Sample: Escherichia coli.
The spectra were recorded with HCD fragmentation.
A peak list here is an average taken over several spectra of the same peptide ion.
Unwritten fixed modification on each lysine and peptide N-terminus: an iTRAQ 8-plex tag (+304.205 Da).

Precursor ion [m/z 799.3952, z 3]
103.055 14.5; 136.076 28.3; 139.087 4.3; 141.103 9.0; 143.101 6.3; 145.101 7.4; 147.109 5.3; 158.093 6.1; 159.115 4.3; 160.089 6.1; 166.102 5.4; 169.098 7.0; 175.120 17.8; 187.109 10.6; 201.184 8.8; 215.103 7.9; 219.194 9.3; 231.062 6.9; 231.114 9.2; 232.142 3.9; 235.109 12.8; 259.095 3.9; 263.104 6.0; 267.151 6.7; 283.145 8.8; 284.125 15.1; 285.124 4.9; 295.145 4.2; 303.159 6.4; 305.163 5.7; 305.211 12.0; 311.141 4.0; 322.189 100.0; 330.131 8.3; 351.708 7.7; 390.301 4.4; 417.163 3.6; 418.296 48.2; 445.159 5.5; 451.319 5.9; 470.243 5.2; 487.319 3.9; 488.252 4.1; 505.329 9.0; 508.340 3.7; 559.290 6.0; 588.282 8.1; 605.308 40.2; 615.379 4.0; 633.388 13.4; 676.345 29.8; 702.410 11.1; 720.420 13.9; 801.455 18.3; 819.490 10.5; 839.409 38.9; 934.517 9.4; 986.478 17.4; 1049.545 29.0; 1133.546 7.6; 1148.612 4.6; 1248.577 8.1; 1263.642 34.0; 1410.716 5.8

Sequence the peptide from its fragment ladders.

The precursor at m/z 799.3952 with charge 3+ has a neutral mass of 2395.164 Da.

y series, C-terminal residue first, counted from water plus a proton (19.018):
y1 175.120: +156.102 = R
y2 322.189: +147.069 = F
y ion 605.308: +283.119 = perhaps P + W (order unknown)
y ion 676.345: +71.037 = A
y ion 839.409: +163.064 = Y
y ion 986.478: +147.069 = F
y ion 1133.546: +147.068 = F
y ion 1248.577: +115.031 = D
Gap from the last y ion to MH+: 1147.59 = unidentified residues

b-ion series, N-terminus onward, starting at 1.007 (a proton):
b1 418.296: +417.289 = L/I with the terminal +304.21
b2 505.329: +87.033 = S
b3 633.388: +128.059 = Q
b4 720.420: +87.032 = S
b5 819.490: +99.070 = V
b6 934.517: +115.027 = D
b7 1049.545: +115.028 = D
b8 1148.612: +99.067 = V
b9 1263.642: +115.030 = D
b10 1410.716: +147.074 = F

From these steps alone: LSQSVDDVDFFYA<283.119>FR. Leu and Ile weigh the same, so both are written L.

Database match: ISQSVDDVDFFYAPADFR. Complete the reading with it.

PAD weighs 283.117, for the gap of 283.119.
The peptide's calculated mass is 2395.164 Da.

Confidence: 99%
Labelled peaks: 322.189 is y(2), 418.296 is b(1), 605.308 is y(5), 839.409 is y(7), 1263.642 is b(9), 676.345 is y(6), 1049.545 is b(7), 136.076 is imm(Y), 175.120 is y(1), 986.478 is y(8), 284.125 is internal-PAD, 720.420 is b(4), 633.388 is b(3), 235.109 is internal-YA, 305.211 is tag ion, 702.410 is b(4)-H2O, 187.109 is internal-SV, 819.490 is b(5), 934.517 is b(6), 141.103 is internal-AP-CO, 505.329 is b(2), 283.145 is internal-FY-CO, 330.131 is internal-VDD, 588.282 is y(5)-NH3, 1248.577 is y(10), 215.103 is internal-VD, 1133.546 is y(9), 169.098 is internal-AP, 231.062 is internal-DD, 267.151 is internal-FF-CO, 303.159 is y(5)^2+, 158.093 is y(1)-NH3, 263.104 is internal-DF, 1410.716 is b(10), 305.163 is y(2)-NH3, 445.159 is internal-DDVD, 285.124 is internal-PAD M+1, 1148.612 is b(8), 390.301 is a(1), 159.115 is internal-SV-CO, 295.145 is internal-FF, 615.379 is b(3)-H2O, 311.141 is internal-FY, 487.319 is b(2)-H2O, 417.163 is internal-SVDD